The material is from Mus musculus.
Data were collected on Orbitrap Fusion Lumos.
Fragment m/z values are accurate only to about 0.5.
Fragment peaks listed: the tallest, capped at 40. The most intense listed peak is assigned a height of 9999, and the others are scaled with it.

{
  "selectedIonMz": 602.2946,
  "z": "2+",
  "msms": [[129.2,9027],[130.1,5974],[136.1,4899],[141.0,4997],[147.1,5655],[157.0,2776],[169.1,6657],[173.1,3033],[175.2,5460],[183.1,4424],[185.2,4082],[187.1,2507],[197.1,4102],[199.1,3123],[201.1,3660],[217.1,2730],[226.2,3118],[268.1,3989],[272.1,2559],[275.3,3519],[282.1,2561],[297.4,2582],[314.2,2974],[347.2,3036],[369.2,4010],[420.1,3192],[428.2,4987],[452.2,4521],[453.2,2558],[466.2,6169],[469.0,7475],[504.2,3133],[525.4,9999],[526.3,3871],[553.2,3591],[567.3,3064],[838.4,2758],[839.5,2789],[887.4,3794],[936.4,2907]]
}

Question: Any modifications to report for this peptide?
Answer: Yes, it bears phosphorylation on S6.

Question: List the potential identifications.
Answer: VPAPFS[+79.9663]PPPSK (0.99)

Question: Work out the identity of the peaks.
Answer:
129.2  y1-H2O
147.1  y1
169.1  a2
197.1  b2
217.1  y2-NH3
268.1  b3
314.2  y3-NH3
428.2  y4
525.4  y5
526.3  y5 isotope
553.2  prec-H3PO4²⁺
838.4  y8-H3PO4
839.5  y7
936.4  y8

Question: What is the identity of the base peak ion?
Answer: The ion y5 accounts for m/z 525.4: the last 5 residues (PPPSK), charge 1+.

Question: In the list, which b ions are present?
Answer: b2 and b3.

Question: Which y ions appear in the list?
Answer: y1, y4, y5, y7 and y8.

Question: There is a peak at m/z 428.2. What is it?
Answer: The ion y4 accounts for m/z 428.2: the last 4 residues (PPSK), charge 1+.